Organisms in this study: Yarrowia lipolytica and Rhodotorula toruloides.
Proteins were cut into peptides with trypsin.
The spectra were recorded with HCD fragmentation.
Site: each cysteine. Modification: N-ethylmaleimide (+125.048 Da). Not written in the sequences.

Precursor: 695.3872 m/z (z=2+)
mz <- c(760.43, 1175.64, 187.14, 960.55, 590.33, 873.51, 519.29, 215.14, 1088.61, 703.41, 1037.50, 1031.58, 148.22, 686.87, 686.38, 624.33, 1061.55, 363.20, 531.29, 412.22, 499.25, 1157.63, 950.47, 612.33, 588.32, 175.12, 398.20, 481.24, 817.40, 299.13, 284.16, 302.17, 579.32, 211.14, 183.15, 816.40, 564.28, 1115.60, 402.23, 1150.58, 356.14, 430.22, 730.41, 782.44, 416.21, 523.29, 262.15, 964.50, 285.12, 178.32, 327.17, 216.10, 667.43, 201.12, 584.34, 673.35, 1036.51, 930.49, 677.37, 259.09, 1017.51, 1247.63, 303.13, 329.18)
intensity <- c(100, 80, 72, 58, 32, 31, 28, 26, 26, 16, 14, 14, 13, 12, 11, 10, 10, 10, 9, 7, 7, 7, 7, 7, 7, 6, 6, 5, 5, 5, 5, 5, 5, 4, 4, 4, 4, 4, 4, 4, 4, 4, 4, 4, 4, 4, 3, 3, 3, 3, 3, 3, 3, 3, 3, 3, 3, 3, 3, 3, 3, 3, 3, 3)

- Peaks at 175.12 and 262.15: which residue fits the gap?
  A difference of 87.03 is observed; it matches serine (S), residue mass 87.03.

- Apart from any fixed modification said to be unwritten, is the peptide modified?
  No reportable modification.

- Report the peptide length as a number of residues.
  The peptide is 15 residues long.

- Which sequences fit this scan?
    TLSGASLGLAGVTSR (99%)

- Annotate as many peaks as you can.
  - 175.12: y1+
- 187.14: a2+
- 201.12: int LS
- 215.14: b2+
- 216.10: int SGA
- 262.15: y2+
- 284.16: b3-H2O+
- 302.17: b3+
- 303.13: int SGAS
- 329.18: int LSGA
- 363.20: y3+
- 402.23: a5+
- 412.22: b5-H2O+
- 430.22: b5+
- 499.25: b6-H2O+
- 519.29: y5+
- 579.32: y13-H2O++
- 588.32: y13++
- 590.33: y6+
- 612.33: b7-H2O+
- 686.38: p-H2O++
- 703.41: y7+
- 760.43: y8+
- 782.44: b9-H2O+
- 873.51: y9+
- 960.55: y10+
- 1031.58: y11+
- 1088.61: y12+
- 1157.63: y13-H2O+
- 1175.64: y13+

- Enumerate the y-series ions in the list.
  y1, y2, y3, y5, y6, y7, y8, y9, y10, y11, y12 and y13.

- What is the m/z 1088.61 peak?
  For m/z 1088.61, the assignment is y12+: the last 12 residues (GASLGLAGVTSR), charge 1+.